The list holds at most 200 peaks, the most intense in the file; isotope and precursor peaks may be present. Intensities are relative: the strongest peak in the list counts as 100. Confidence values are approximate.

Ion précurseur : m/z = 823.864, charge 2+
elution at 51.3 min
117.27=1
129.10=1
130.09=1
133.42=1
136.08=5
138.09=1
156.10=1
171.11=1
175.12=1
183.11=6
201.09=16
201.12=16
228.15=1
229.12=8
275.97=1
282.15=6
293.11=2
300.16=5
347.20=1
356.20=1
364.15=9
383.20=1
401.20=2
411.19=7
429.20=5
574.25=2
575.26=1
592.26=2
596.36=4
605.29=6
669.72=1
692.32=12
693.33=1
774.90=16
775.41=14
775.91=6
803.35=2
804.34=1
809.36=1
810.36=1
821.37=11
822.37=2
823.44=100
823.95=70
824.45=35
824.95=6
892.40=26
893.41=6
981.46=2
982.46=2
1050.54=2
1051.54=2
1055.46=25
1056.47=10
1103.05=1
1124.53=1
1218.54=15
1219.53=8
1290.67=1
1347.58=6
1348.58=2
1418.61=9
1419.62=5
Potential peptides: {"EVAEYYAQ(deam)SGNSAEK": 0.99}
Mods: deamidation on Q8 | Monoisotopic mass: 1645.7108 Da | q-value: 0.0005 | From protein: Acyl-CoA dehydrogenase family member 11 (Acad11, Q80XL6) | Taxon: Mus musculus | Precursor neutral mass: 1645.713 Da | Order not shown by the fragments: E1-V2, G10-S12, A13-K15
Annotation: y1-H2O+ at 129.10, y1-NH3+ at 130.09, Imm-Y at 136.08, VA internal at 171.11, AE internal at 201.09, a2+ at 201.12, b2+ at 229.12, b3-H2O+ at 282.15, EY internal at 293.11, b3+ at 300.16, y3+ at 347.20, AEY internal at 364.15, a4+ at 401.20, y8++ at 411.19, b4+ at 429.20, b5-H2O+ at 574.25, b5-H2O+ M+1 at 575.26, b5+ at 592.26, y6+ at 605.29, y7+ at 692.32, y7+ M+1 at 693.33, y8-H2O+ at 803.35, y8-NH3+ at 804.34, y8+ at 821.37, y8+ M+1 at 822.37, y9+ at 892.40, y9+ M+1 at 893.41, y10+ at 1055.46, y10+ M+1 at 1056.47, y11+ at 1218.54, y11+ M+1 at 1219.53, y12+ at 1347.58, y13+ at 1418.61, y13+ M+1 at 1419.62

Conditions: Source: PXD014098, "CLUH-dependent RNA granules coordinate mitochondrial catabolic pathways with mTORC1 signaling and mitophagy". Sample origin: Mus musculus. The study asks how the mRNA-binding protein CLUH organises mitochondrial metabolism in liver cells in response to nutrients. Label-free proteomics compared primary hepatocytes from liver-specific Cluh knockout mice and wild-type littermates, under basal glucose-rich medium and after 2 h of HBSS starvation. The peptides result from digestion with trypsin. Mass spectrometer: Q Exactive. Fragmentation method: HCD.